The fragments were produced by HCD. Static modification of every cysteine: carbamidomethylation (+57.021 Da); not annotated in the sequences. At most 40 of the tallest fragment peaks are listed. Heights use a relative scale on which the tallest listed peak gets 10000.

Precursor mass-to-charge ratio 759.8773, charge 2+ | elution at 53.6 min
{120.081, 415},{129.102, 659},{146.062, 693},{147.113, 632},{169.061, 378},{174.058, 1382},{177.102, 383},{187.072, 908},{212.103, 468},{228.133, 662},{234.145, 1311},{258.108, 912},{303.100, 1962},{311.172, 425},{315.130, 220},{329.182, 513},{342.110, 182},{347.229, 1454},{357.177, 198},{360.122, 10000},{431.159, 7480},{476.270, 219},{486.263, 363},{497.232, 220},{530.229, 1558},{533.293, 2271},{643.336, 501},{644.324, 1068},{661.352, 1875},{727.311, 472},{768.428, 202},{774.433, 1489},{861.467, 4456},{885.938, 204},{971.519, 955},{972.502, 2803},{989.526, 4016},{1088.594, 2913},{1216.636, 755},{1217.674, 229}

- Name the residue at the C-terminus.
  Lysine, symbol K.

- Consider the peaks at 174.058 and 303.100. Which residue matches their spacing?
  The spacing of 129.042 matches glutamate (E), whose residue mass is 129.043.

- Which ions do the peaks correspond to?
  y1 +K = 147.113 | y2 +S = 234.145 | y3 +L = 347.229 | y4 +E = 476.270 | y5 +G = 533.293 | y6 +Q = 661.352 | y7 +I = 774.433 | y8 +S = 861.467 | y9 +Q = 989.526 | y10 +V = 1088.594 | b1 +[+42.0106]-M = 174.058 | b2 +E = 303.100 | b3 +G = 360.122 | b4 +A = 431.159 | b5 +V = 530.229 | y1-H2O = 129.102 | y6-H2O = 643.336 | y6-NH3 = 644.324 | y9-H2O = 971.519 | y9-NH3 = 972.502 | y9-H2O(2+) = 486.263 | b3-H2O = 342.110 | b7-H2O = 727.311 | a1 = 146.062 | int. EG-H2O = 169.061 | int. EG = 187.072 | int. VQ = 228.133 | int. EGA = 258.108 | int. QSI-H2O = 311.172 | int. QGE = 315.130 | int. QSI = 329.182 | int. EGAV = 357.177

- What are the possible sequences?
  [+42.0106]-MEGAVQSIQGELSK
Match probability: 99%

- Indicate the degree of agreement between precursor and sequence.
  m/z (calc) = 759.8771; error = +0.3 ppm.

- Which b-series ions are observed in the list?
  b1, b2, b3, b4 and b5.

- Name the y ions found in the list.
  y1, y2, y3, y4, y5, y6, y7, y8, y9 and y10.

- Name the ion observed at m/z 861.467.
  The peak at m/z 861.467 is assigned to y8, which represents the last 8 residues (SIQGELSK), charge 1+.